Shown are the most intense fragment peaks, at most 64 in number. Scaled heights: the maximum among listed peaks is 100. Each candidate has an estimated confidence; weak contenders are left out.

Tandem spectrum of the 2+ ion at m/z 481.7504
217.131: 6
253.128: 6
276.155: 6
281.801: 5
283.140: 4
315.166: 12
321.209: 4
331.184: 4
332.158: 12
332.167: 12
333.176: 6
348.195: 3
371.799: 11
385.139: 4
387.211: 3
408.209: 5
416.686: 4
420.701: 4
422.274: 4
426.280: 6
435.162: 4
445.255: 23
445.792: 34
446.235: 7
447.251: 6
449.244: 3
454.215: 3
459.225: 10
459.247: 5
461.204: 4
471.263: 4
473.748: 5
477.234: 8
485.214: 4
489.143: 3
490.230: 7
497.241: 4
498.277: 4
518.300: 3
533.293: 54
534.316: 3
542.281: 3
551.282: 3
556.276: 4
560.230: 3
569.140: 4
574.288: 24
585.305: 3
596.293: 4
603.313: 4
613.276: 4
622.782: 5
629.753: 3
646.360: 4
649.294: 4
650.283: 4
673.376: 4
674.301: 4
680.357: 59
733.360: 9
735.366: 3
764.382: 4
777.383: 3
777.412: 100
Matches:
1) ANPFSLEGK (99%)
Modified residues: none; Molecular formula: C43H67N11O14; Theoretical neutral mass: 961.4869 Da; Share of listed intensity explained: 51%; From protein: 2-dehydro-3-deoxy-D-gluconate 5-dehydrogenase (CCNA_01559, A0A0H3C8A2); Residues: 2-10; Organism: Caulobacter vibrioides; Neutral mass: 961.486 Da; Order taken from the database: S5-L6, E7-K9
Ion assignments: 333.176 y3 +EGK, 533.293 y5 +SL, 680.357 y6 +F, 777.412 y7 +P, 446.235 y8^2+ +N, 283.140 b3 +ANP, 315.166 y3-18, 332.167 y6-17^2+, 332.158 internal PFS, 477.234 internal FSLE, 574.288 internal PFSLE

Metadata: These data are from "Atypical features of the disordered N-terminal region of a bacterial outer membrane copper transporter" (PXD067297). The biological source of the sample is Caulobacter vibrioides NA1000. Conditions of this sample: strain: NA1000; medium: PYE. Digestion enzyme: trypsin. Spectra from timsTOF Pro.